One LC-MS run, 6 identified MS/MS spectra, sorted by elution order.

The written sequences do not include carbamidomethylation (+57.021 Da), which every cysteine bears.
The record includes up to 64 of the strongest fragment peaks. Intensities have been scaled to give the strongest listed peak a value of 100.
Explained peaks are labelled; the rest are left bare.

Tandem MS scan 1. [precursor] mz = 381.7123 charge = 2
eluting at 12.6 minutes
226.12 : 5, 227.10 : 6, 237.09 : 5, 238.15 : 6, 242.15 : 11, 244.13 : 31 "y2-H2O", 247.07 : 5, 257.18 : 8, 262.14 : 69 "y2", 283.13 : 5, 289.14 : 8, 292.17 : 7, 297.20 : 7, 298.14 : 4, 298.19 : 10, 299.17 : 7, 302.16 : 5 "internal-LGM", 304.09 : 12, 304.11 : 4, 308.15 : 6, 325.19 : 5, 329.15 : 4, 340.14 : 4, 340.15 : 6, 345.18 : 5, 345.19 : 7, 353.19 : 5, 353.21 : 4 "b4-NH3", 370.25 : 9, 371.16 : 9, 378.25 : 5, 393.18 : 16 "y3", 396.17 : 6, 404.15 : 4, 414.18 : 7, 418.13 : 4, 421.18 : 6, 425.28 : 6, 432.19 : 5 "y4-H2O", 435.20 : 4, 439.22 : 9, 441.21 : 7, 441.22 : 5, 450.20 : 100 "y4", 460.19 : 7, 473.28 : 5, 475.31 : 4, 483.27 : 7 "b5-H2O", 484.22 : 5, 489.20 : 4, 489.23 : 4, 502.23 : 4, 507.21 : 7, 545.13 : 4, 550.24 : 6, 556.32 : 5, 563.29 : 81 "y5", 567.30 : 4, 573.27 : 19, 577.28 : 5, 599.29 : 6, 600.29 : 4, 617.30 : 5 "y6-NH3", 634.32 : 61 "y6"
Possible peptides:
  KALGMDK: near certain
Modifications: none
Mass error: -0.7 ppm
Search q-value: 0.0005
Taxon: Caulobacter vibrioides

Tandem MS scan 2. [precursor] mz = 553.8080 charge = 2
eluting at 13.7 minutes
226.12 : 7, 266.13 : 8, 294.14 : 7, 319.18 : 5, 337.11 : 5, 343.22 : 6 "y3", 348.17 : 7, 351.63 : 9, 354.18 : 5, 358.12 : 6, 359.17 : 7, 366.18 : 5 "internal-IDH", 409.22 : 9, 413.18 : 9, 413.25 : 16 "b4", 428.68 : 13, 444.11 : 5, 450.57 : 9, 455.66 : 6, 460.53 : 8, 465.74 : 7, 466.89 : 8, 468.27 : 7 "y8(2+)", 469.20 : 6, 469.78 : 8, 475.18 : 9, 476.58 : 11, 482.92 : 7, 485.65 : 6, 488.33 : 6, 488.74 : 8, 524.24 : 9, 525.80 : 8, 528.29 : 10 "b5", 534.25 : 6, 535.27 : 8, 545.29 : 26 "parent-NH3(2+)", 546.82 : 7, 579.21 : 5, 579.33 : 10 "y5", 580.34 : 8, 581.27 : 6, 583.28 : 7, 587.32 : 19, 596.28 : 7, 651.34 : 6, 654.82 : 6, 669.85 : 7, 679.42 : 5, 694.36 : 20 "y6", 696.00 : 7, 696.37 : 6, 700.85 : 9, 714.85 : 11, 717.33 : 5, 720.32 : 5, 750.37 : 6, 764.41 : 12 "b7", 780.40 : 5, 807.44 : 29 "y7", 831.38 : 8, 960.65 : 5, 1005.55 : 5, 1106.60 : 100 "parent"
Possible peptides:
  GNKIDHVPAR: near certain
Modifications: none
Mass error: +2.0 ppm
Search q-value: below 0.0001
Taxon: Caulobacter vibrioides

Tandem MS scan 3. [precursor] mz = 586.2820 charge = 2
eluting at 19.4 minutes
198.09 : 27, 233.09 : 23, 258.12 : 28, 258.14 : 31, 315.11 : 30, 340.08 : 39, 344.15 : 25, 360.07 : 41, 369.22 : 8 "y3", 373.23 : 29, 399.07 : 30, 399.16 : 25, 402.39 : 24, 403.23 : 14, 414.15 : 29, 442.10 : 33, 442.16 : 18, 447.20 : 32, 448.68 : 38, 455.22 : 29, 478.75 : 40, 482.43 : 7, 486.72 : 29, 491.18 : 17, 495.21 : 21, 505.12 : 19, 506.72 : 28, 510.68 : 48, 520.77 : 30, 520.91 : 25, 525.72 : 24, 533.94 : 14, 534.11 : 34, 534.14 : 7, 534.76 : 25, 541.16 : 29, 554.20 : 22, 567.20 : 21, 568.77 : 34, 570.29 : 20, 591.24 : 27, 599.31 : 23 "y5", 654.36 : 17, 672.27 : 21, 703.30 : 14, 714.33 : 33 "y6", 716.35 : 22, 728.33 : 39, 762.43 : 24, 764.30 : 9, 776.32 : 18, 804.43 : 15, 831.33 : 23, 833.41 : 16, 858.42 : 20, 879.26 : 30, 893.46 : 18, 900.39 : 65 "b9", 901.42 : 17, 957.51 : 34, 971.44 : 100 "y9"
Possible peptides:
  SIAGEDTEPPR: very likely
Modifications: none
Mass error: -1.9 ppm
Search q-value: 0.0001
Taxon: Caulobacter vibrioides

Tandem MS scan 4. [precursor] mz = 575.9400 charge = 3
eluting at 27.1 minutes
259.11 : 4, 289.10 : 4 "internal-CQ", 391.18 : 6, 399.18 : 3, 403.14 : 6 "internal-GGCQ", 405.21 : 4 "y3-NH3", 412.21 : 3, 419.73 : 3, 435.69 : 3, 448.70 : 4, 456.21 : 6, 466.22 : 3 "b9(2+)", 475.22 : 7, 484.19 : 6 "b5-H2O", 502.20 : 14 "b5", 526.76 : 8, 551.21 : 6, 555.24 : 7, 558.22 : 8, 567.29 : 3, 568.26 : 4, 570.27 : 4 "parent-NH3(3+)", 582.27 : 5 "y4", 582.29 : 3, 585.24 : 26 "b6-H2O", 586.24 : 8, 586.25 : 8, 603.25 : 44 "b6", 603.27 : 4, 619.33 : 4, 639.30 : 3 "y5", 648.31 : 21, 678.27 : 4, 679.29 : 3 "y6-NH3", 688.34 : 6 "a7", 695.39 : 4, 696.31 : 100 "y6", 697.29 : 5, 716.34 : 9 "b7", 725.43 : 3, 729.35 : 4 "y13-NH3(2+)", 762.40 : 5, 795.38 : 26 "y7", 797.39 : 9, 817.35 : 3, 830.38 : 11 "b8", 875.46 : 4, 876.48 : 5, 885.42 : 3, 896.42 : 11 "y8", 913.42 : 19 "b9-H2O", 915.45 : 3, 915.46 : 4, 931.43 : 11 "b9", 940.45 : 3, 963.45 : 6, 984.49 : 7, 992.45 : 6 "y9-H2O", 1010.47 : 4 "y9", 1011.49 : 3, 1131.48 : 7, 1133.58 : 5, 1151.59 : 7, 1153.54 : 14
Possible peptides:
  HGGSYTINTVGGCQFK: near certain
Modifications: only the fixed ones
Mass error: +2.4 ppm
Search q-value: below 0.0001
Taxon: Caulobacter vibrioides

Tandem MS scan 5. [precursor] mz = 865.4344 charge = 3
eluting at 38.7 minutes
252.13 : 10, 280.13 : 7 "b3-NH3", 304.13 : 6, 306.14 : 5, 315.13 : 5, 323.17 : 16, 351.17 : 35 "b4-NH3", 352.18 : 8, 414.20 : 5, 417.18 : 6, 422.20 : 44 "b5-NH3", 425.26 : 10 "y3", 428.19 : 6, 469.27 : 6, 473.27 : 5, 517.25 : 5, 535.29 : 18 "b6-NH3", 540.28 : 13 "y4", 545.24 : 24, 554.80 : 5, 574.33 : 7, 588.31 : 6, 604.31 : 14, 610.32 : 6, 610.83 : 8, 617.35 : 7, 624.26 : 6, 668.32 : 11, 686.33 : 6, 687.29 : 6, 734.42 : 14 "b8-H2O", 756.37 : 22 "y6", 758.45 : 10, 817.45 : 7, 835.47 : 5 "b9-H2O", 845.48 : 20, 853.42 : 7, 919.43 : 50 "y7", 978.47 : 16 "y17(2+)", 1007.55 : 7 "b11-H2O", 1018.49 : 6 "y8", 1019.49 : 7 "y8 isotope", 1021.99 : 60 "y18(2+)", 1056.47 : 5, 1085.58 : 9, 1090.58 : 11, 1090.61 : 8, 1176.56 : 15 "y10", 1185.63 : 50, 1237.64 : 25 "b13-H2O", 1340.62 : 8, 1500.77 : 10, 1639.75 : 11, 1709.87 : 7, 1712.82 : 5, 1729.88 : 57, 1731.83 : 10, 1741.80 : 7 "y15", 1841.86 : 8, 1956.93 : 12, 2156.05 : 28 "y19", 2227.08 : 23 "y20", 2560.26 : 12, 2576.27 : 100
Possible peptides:
  QPAAALSLTTATEYGTVYSEDHLR: very likely
Modifications: none
Mass error: +5.9 ppm
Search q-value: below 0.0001
Taxon: Caulobacter vibrioides

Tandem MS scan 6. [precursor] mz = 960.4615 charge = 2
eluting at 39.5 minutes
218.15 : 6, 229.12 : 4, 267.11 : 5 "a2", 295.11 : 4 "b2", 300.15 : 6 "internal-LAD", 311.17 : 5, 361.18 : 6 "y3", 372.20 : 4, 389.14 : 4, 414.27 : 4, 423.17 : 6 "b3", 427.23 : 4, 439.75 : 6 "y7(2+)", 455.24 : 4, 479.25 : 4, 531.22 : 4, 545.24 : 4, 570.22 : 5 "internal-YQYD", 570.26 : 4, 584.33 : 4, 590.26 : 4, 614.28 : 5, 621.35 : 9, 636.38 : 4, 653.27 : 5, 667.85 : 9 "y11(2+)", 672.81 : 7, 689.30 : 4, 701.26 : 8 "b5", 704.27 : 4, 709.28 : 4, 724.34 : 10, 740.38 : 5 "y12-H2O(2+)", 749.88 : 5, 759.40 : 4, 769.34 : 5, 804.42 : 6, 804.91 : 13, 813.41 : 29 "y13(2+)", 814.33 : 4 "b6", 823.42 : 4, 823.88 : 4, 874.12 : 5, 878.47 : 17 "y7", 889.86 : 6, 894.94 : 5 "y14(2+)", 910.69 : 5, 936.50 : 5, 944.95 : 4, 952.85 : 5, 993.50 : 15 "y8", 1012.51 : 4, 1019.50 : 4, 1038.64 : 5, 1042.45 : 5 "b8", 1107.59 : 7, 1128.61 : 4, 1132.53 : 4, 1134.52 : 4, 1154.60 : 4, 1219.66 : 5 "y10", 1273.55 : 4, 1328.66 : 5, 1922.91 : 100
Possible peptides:
  MYQYDLIDKEFLADR: near certain
Modifications: none
Mass error: -2.6 ppm
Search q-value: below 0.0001
Taxon: Caulobacter vibrioides

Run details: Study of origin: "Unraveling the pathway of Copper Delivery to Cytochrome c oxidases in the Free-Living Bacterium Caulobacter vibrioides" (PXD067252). Species: Caulobacter vibrioides NA1000. Sample conditions: strain: NA1000; material: whole cells. The proteins had been digested by trypsin. Instrument: timsTOF Pro.